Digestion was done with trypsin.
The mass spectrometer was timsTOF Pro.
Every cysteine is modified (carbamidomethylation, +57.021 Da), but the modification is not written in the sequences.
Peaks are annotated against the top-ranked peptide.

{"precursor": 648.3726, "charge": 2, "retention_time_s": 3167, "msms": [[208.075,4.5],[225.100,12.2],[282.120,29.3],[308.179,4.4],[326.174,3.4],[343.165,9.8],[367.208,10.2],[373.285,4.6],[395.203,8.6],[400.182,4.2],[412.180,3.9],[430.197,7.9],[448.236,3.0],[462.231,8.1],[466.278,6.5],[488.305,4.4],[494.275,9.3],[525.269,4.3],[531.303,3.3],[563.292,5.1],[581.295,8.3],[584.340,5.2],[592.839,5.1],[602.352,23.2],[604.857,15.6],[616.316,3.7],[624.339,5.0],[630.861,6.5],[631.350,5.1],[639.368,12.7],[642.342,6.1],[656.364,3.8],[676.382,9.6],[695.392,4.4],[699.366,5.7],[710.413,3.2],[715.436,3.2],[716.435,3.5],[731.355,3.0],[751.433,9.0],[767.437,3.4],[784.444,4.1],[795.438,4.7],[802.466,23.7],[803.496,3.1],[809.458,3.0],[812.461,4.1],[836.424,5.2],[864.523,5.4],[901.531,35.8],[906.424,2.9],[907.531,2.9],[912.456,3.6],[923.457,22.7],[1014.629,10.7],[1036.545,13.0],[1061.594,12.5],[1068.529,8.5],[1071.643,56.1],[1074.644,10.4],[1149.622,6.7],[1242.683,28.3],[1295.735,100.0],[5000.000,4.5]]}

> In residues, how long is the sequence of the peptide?
A total of 12 residues.

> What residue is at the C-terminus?
K, lysine.

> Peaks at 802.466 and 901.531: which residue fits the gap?
The distance between the peaks is 99.065, which fits the residue mass of valine (V), 99.068.

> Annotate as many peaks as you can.
225.100 -> b2, 282.120 -> b3, 367.208 -> a4, 373.285 -> y3, 395.203 -> b4, 462.231 -> b9²⁺, 466.278 -> a5, 488.305 -> y4, 494.275 -> b5, 563.292 -> b6-H2O, 581.295 -> b6, 584.340 -> y5-H2O, 602.352 -> y5, 604.857 -> y11²⁺, 639.368 -> prec-H2O²⁺, 676.382 -> b7-H2O, 715.436 -> y6, 784.444 -> y7-H2O, 802.466 -> y7, 901.531 -> y8, 906.424 -> b9-NH3, 923.457 -> b9, 1014.629 -> y9, 1036.545 -> b10, 1071.643 -> y10, 1149.622 -> b11, 1295.735 -> prec

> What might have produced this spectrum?
1. SHGIVSINDLIK (prob. 0.99)